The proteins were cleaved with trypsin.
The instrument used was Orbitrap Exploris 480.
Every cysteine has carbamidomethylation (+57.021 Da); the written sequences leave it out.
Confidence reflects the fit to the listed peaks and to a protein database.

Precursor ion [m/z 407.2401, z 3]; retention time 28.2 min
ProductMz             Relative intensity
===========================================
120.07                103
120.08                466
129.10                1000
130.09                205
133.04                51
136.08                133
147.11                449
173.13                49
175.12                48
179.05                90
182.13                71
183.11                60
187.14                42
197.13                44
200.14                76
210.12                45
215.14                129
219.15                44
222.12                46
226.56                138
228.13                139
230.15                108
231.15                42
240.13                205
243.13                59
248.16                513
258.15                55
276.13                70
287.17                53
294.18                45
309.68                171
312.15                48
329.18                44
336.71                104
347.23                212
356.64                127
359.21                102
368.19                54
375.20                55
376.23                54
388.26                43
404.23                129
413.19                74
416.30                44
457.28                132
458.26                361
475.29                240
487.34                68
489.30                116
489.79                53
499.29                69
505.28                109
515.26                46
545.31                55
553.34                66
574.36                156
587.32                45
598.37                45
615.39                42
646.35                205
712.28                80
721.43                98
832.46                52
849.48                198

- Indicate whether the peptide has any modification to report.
  No.

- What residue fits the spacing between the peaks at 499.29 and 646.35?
  The step is 147.06; phenylalanine (F) has residue mass 147.07 and matches it.

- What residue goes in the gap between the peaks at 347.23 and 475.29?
  Taking the difference yields 128.06, in agreement with glutamine (Q), residue mass 128.06.

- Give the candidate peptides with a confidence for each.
  IEKGAFVQVTK - firm

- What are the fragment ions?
  y(1)	147.11
y(2)	248.16
y(3)	347.23
y(4)	475.29
y(5)	574.36
y(6)	721.43
y(8)	849.48
y(9)^2	489.30
b(2)	243.13
b(5)	499.29
b(6)	646.35
y(1)-18	129.10
y(1)-17	130.09
y(2)-18	230.15
y(4)-18	457.28
y(4)-17	458.26
y(8)-17	832.46
a(2)	215.14
int(VQ-28)	200.14
int(VQ)	228.13
int(EK-18)	240.13
int(EK)	258.15
int(GAF)	276.13
int(QVT)	329.18
int(FVQ)	375.20
int(KGAF)	404.23
Imm-F	120.08

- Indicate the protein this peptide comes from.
  ABC-type dipeptide transport system, periplasmic component (Ferpe_1462, H9UDD8), residues 203 to 213.